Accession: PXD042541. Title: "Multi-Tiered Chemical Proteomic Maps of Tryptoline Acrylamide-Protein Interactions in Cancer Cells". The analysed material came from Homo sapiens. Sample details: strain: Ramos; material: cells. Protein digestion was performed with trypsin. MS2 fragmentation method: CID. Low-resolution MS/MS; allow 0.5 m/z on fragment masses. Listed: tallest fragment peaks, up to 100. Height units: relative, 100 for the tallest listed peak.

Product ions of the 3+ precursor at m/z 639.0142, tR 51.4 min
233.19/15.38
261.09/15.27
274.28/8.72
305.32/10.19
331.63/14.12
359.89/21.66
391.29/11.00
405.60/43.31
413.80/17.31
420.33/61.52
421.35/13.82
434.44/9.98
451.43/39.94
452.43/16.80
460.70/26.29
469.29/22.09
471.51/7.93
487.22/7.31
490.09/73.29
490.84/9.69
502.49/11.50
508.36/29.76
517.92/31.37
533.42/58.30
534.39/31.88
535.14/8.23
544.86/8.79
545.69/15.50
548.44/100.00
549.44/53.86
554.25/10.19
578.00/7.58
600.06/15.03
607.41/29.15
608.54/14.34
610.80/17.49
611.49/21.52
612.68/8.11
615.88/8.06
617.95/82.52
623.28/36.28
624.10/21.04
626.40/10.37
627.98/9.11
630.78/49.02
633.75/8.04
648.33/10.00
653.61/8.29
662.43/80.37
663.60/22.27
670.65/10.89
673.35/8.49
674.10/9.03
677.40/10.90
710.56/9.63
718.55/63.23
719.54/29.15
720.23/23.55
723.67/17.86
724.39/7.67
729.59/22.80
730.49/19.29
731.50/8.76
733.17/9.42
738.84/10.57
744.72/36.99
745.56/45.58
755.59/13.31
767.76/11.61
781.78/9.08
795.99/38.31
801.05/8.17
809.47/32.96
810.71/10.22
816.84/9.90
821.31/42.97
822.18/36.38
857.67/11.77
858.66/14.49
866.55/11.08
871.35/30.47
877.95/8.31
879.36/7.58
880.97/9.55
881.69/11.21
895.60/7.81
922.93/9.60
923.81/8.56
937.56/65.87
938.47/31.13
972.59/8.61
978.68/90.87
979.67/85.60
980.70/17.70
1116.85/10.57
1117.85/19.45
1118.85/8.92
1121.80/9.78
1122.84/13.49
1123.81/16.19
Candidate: [TMTpro]-ENNFQPYPLPHVR
Probability correct: 99%
Close rivals: n/a
PTMs: a TMTpro tag on the N-terminus
Calculated monoisotopic mass: 1914.0073 Da
Error: +7.0 ppm
Bonds covered: 10 of 12
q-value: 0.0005
Species: Homo sapiens
Neutral mass: 1914.021 Da
Assignments: 548.44 = b_2+, 978.68 = y_8+, 662.43 = b_3+, 490.09 = y_8++, 937.56 = b_5+, 718.55 = y_6+, 821.31 = b_11++, 809.47 = b_4+, 517.92 = b_6++, 938.47 = b_5+ iso1, 871.35 = b_12++, 508.36 = y_4+, 719.54 = y_6+ iso1, 663.60 = b_3+ iso1, 359.89 = y_6++, 434.44 = b_1+, 274.28 = y_2+